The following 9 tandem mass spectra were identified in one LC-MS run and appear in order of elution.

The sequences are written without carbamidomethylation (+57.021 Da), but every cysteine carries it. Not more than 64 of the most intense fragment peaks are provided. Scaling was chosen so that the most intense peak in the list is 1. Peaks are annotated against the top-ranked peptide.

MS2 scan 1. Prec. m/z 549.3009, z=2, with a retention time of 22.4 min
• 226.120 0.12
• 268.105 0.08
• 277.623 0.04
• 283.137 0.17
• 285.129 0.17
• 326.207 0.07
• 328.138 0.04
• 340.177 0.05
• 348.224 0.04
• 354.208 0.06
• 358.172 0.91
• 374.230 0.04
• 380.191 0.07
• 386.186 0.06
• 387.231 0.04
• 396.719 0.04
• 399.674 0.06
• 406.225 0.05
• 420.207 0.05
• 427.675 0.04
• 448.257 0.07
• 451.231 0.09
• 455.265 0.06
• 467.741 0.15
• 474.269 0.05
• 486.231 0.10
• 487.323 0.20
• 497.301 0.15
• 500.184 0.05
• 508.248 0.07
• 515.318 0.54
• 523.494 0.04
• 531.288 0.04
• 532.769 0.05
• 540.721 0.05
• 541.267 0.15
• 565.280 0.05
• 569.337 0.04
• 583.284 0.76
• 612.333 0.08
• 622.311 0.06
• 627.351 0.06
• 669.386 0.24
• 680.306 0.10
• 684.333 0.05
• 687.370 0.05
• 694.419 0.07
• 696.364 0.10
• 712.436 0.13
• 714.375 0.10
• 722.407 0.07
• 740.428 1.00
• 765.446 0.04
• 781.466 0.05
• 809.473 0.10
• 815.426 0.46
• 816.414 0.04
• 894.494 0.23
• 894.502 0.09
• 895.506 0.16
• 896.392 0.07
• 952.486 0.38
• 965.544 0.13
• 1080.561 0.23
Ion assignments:
m/z 358.172: y5
m/z 486.231: y7
m/z 583.284: y8
m/z 696.364: y9
m/z 515.318: b5
m/z 669.386: b7
m/z 740.428: b8
m/z 894.502: b10
m/z 965.544: b11
m/z 474.269: b11-H2O++
m/z 487.323: a5
m/z 712.436: a8
m/z 226.120: internal PGA
m/z 380.191: internal PGAPG
m/z 451.231: internal PGAPGA
Candidate: KTTALPGAPGAGG
Reliability: very strong
Calculated mass: 1096.5877 Da; Backbone bonds with an ion: 7 of 12; Taxon: Caulobacter vibrioides; Residues the ladder does not order: K1-A4, P9-G10

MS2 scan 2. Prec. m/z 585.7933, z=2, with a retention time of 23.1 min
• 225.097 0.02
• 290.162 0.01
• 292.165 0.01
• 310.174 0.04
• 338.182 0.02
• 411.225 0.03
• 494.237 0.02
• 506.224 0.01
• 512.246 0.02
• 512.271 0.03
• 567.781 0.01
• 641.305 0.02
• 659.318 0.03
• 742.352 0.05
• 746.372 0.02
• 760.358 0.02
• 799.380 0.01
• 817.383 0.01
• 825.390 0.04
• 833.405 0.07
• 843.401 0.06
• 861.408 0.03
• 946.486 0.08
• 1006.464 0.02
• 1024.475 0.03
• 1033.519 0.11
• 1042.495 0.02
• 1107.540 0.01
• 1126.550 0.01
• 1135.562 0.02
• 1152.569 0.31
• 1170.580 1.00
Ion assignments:
m/z 310.174: y2
m/z 411.225: y3
m/z 512.271: y4
m/z 746.372: y6
m/z 833.405: y7
m/z 946.486: y8
m/z 1033.519: y9
m/z 225.097: b2
m/z 338.182: b3
m/z 512.246: b5
m/z 659.318: b6
m/z 760.358: b7
m/z 861.408: b8
m/z 1024.475: b9
m/z 292.165: y2-H2O
m/z 494.237: b5-H2O
m/z 641.305: b6-H2O
m/z 742.352: b7-H2O
m/z 843.401: b8-H2O
m/z 1006.464: b9-H2O
m/z 1170.580: precursor
Candidate: HSISSFTTYK
Reliability: very strong
Calculated mass: 1169.5717 Da; Backbone bonds with an ion: 9 of 9; Taxon: Caulobacter vibrioides; Residues the ladder does not order: none

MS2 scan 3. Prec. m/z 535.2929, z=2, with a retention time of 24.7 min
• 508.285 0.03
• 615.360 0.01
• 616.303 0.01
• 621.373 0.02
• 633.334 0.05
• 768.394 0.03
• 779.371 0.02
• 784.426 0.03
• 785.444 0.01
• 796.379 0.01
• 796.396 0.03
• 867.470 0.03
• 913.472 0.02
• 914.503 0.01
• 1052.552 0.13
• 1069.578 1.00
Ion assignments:
m/z 508.285: y4
m/z 621.373: y5
m/z 784.426: y6
m/z 913.472: y7
m/z 633.334: b5
m/z 796.396: b6
m/z 616.303: b5-NH3
m/z 779.371: b6-NH3
m/z 1069.578: precursor
Candidate: REYLAYVR
Reliability: strong
Calculated mass: 1068.5716 Da; Backbone bonds with an ion: 6 of 7; Taxon: Caulobacter vibrioides; Residues the ladder does not order: V7-R8

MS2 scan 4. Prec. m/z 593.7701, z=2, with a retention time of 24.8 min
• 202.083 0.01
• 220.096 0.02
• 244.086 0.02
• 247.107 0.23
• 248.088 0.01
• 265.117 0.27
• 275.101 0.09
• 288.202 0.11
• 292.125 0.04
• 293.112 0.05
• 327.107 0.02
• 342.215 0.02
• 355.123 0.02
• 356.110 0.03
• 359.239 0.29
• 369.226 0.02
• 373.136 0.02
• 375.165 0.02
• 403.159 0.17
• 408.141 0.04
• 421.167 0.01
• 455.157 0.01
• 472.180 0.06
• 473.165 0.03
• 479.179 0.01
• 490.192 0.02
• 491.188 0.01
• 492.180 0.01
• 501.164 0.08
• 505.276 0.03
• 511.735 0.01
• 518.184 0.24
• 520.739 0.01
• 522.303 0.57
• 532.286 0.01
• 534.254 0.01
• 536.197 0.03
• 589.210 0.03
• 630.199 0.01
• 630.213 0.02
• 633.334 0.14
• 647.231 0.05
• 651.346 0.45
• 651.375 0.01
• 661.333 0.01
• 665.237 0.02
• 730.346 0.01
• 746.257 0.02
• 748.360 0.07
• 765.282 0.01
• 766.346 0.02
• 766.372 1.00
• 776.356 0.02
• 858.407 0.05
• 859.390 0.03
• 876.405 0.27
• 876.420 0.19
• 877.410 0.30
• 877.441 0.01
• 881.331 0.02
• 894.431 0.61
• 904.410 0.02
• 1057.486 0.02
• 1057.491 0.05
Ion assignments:
m/z 288.202: y2
m/z 359.239: y3
m/z 522.303: y4
m/z 651.346: y5
m/z 766.372: y6
m/z 894.431: y7
m/z 1057.491: y8
m/z 293.112: b2
m/z 421.167: b3
m/z 536.197: b4
m/z 665.237: b5
m/z 342.215: y3-NH3
m/z 505.276: y4-NH3
m/z 633.334: y5-H2O
m/z 748.360: y6-H2O
m/z 876.420: y7-H2O
m/z 877.410: y7-NH3
m/z 520.739: y8-NH3++
m/z 275.101: b2-H2O
m/z 403.159: b3-H2O
m/z 518.184: b4-H2O
m/z 647.231: b5-H2O
m/z 881.331: b7-H2O
m/z 265.117: a2
m/z 355.123: internal QDE-H2O
m/z 373.136: internal QDE
m/z 408.141: internal DEY
m/z 479.179: internal DEYA
Candidate: EYQDEYALR
Reliability: very strong
Calculated mass: 1185.5302 Da; Backbone bonds with an ion: 7 of 8; Taxon: Caulobacter vibrioides; Residues the ladder does not order: L8-R9

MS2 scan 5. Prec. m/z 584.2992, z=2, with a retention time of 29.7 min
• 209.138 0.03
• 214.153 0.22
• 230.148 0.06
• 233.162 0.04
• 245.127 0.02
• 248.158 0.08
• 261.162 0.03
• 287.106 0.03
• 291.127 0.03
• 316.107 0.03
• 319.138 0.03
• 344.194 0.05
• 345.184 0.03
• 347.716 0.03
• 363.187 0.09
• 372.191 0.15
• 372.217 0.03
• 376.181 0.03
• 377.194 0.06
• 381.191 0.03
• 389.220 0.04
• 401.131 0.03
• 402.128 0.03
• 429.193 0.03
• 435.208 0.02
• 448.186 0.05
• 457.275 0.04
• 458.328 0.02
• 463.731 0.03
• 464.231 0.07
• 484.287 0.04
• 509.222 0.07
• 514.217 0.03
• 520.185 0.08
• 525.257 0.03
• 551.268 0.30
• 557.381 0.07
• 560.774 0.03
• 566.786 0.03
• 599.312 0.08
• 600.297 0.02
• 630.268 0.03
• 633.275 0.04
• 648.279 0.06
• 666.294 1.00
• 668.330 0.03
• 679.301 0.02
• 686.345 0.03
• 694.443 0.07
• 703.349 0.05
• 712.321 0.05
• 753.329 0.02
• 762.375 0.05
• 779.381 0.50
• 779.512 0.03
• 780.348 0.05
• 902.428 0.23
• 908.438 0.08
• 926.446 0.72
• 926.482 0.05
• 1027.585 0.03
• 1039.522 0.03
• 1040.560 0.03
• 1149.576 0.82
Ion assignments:
m/z 248.158: y2
m/z 363.187: y3
m/z 464.231: y4
m/z 551.268: y5
m/z 666.294: y6
m/z 779.381: y7
m/z 926.446: y8
m/z 463.731: y8++
m/z 1039.522: y9
m/z 389.220: b3
m/z 230.148: y2-H2O
m/z 345.184: y3-H2O
m/z 648.279: y6-H2O
m/z 381.191: y7-H2O++
m/z 908.438: y8-H2O
m/z 372.191: b3-NH3
m/z 484.287: b4-H2O
m/z 599.312: b5-H2O
m/z 600.297: b5-NH3
m/z 686.345: b6-H2O
m/z 902.428: b8-H2O
m/z 214.153: a2
m/z 261.162: internal IF
Candidate: QIFLDSTDTK
Reliability: very strong
Calculated mass: 1166.5819 Da; Backbone bonds with an ion: 8 of 9; Taxon: Caulobacter vibrioides; Residues the ladder does not order: T9-K10

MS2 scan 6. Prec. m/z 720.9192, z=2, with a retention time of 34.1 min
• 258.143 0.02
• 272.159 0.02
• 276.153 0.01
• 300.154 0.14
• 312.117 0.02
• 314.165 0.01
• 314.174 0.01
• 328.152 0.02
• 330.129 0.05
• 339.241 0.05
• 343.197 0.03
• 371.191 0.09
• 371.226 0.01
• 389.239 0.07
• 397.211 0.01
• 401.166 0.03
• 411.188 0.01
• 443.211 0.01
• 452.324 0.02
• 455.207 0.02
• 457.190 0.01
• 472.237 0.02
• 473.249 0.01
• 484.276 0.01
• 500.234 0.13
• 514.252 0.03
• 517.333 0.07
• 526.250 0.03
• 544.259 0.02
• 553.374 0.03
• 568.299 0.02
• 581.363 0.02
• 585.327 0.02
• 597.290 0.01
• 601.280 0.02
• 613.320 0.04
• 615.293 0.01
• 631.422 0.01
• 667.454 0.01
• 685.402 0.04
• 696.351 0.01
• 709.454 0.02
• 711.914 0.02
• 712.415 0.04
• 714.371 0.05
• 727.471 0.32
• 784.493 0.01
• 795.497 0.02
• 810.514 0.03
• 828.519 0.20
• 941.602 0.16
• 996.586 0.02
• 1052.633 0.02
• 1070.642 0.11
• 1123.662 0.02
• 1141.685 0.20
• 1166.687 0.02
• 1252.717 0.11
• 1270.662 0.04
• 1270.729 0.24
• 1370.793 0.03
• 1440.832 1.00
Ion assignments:
m/z 276.153: y2
m/z 389.239: y3
m/z 517.333: y4
m/z 727.471: y6
m/z 828.519: y7
m/z 941.602: y8
m/z 1070.642: y9
m/z 1141.685: y10
m/z 1270.729: y11
m/z 685.402: y12++
m/z 300.154: b3
m/z 371.191: b4
m/z 500.234: b5
m/z 613.320: b6
m/z 714.371: b7
m/z 258.143: y2-H2O
m/z 371.226: y3-H2O
m/z 709.454: y6-H2O
m/z 810.514: y7-H2O
m/z 1052.633: y9-H2O
m/z 1123.662: y10-H2O
m/z 1252.717: y11-H2O
m/z 696.351: b7-H2O
m/z 272.159: a3
m/z 343.197: a4
m/z 472.237: a5
m/z 585.327: a6
m/z 711.914: precursor-H2O++
m/z 712.415: precursor-NH3++
m/z 1440.832: precursor
m/z 312.117: internal EAE-H2O
m/z 330.129: internal EAE
m/z 339.241: internal PLK
m/z 443.211: internal EAEL
m/z 452.324: internal PLKL
m/z 581.363: internal PLKLE
Candidate: AVEAELTPLKLEK
Reliability: very strong
Calculated mass: 1439.8235 Da; Backbone bonds with an ion: 10 of 12; Taxon: Caulobacter vibrioides; Residues the ladder does not order: P8-L9, E12-K13

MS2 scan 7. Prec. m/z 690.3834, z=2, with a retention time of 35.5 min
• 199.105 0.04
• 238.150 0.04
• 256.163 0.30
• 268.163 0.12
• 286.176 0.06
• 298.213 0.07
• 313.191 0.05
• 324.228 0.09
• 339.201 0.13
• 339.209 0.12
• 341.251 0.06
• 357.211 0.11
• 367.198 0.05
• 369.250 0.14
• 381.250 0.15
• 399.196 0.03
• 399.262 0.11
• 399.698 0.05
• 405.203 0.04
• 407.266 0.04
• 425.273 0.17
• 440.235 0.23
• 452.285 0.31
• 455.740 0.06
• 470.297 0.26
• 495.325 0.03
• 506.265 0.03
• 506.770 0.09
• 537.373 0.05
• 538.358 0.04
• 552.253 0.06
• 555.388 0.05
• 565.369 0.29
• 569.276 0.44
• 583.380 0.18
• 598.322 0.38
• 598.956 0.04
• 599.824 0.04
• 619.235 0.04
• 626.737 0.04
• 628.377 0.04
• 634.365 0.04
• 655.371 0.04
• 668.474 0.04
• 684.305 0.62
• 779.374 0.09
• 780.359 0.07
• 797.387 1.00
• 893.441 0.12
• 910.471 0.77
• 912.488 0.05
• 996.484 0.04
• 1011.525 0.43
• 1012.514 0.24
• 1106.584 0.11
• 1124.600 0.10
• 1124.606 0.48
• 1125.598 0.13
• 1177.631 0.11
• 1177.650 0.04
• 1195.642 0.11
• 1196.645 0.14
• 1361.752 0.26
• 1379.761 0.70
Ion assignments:
m/z 440.235: y3
m/z 569.276: y4
m/z 684.305: y5
m/z 797.387: y6
m/z 399.196: y6++
m/z 910.471: y7
m/z 455.740: y7++
m/z 1011.525: y8
m/z 506.265: y8++
m/z 1124.606: y9
m/z 1195.642: y10
m/z 598.322: y10++
m/z 256.163: b3
m/z 369.250: b4
m/z 470.297: b5
m/z 583.380: b6
m/z 552.253: y4-NH3
m/z 779.374: y6-H2O
m/z 780.359: y6-NH3
m/z 893.441: y7-NH3
m/z 1106.584: y9-H2O
m/z 1177.631: y10-H2O
m/z 238.150: b3-H2O
m/z 452.285: b5-H2O
m/z 565.369: b6-H2O
m/z 341.251: a4
m/z 555.388: a6
m/z 1379.761: precursor
m/z 268.163: internal ALT-H2O
m/z 286.176: internal ALT
m/z 298.213: internal LAL
m/z 399.262: internal LALT
m/z 1196.645: y10 M+1
Candidate: ALALTIIDEQHR
Reliability: very strong
Calculated mass: 1378.7569 Da; Backbone bonds with an ion: 8 of 11; Taxon: Caulobacter vibrioides; Residues the ladder does not order: A1-L2, Q10-R12

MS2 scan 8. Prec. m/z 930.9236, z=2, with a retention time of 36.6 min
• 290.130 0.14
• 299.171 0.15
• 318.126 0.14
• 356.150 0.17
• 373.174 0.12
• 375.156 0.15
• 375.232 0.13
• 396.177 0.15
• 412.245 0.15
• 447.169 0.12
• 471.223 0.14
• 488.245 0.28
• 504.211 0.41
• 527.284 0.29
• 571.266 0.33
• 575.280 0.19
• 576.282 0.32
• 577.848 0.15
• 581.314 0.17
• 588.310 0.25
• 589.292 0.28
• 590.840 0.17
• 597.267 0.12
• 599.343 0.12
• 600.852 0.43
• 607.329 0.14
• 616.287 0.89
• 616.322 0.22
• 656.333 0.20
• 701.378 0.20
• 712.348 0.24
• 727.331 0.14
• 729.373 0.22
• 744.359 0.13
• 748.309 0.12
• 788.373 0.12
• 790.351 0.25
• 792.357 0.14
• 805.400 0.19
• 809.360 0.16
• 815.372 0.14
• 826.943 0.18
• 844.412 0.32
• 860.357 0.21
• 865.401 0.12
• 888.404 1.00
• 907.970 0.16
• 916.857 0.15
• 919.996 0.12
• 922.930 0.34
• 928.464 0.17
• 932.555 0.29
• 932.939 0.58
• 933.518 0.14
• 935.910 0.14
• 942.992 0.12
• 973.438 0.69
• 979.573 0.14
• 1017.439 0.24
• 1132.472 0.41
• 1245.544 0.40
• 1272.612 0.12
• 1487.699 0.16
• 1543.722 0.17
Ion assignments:
m/z 488.245: y4
m/z 575.280: y5
m/z 888.404: y8
m/z 1017.439: y9
m/z 1132.472: y10
m/z 1245.544: y11
m/z 1543.722: y14
m/z 865.401: y15++
m/z 318.126: b2
m/z 375.156: b3
m/z 616.287: b5
m/z 729.373: b6
m/z 844.412: b7
m/z 973.438: b8
m/z 471.223: y4-NH3
m/z 712.348: b6-NH3
m/z 290.130: a2
m/z 701.378: a6
m/z 299.171: internal GQL
Candidate: MWGQLIDEPSESPSER
Reliability: very strong
Calculated mass: 1859.8360 Da; Backbone bonds with an ion: 9 of 15; Taxon: Caulobacter vibrioides; Residues the ladder does not order: Q4-L5, P9-E11, P13-R16

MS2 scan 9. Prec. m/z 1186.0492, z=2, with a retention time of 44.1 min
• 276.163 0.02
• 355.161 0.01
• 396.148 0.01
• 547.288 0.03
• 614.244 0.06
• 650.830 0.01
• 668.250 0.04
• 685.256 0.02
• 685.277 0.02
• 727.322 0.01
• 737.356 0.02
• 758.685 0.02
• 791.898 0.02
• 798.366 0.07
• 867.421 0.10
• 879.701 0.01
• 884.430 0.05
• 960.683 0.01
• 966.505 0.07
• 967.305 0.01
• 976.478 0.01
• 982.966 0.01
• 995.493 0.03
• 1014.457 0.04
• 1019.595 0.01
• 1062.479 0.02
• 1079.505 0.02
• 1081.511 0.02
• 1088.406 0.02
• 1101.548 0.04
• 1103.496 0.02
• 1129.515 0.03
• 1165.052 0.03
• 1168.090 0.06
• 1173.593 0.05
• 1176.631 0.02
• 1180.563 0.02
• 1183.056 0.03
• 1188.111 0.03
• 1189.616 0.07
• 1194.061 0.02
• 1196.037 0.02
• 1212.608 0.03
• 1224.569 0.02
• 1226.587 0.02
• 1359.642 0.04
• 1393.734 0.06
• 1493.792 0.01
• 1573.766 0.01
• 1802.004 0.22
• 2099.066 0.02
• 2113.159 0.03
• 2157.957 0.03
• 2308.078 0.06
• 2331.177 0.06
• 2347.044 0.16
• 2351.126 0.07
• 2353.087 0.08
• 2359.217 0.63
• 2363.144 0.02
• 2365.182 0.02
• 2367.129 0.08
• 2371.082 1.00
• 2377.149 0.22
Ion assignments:
m/z 737.356: y7
m/z 884.430: y8
m/z 1212.608: y11
m/z 1359.642: y12
m/z 614.244: b6
m/z 685.277: b7
m/z 798.366: b8
m/z 396.148: b4-H2O
m/z 668.250: b7-NH3
m/z 2371.082: precursor
Candidate: NPSDEAAIDVM(ox)NTLFGGDFVSR
Reliability: strong
Calculated mass: 2370.0798 Da; Backbone bonds with an ion: 7 of 21; Taxon: Caulobacter vibrioides; Residues the ladder does not order: N1-A6, D9-V10, N12-L14, G16-R22

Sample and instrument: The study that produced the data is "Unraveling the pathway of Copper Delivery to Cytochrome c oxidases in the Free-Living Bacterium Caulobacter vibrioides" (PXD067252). The sample is from Caulobacter vibrioides NA1000. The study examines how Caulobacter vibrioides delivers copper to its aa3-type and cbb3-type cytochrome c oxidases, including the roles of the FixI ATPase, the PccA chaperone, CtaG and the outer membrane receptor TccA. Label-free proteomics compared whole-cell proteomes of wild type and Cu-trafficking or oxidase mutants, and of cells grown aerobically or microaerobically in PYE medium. Experimental condition: strain: NA1000; material: whole cells. Enzyme: trypsin. Data acquired on timsTOF Pro.